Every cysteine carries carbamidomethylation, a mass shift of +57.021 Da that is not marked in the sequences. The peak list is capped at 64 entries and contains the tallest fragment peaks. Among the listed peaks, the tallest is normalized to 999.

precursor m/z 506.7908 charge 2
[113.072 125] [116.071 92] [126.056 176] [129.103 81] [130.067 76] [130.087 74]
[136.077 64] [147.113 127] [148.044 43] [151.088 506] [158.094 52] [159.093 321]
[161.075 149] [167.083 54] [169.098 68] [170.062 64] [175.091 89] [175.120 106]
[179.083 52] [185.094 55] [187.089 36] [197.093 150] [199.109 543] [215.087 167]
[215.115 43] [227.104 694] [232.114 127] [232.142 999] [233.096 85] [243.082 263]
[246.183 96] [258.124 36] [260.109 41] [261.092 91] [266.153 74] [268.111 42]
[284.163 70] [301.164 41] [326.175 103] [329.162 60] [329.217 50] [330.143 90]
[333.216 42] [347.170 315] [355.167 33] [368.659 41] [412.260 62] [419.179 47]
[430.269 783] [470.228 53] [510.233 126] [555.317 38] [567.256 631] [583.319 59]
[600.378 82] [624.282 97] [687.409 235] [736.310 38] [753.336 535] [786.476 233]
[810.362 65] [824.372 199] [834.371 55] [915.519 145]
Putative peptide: PEVSGIPSVK
Probability correct: 99%
Modified residues: none | Calculated mass: 1011.5601 Da | Matched intensity: 35% | Order taken from the database: none
Annotated peaks: y1-H2O 129.10, y1-NH3 130.09, y1 147.11, a2 199.11, b2 227.10, y2 246.18, internal PSV-H2O 266.15, internal PSV 284.16, b3 326.18, y3 333.22, y4-H2O 412.26, y4 430.27, b5 470.23, a6 555.32, b6 583.32, y6 600.38, y7 687.41, y8 786.48, y9 915.52

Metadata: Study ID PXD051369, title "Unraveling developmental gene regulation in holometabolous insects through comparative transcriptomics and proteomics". The sample comes from Bombyx mori. Sample details: material: whole animal; time: egg, freshly laid (white); stage: egg. Proteolysis: trypsin. Instrument: Orbitrap Exploris 480, HCD.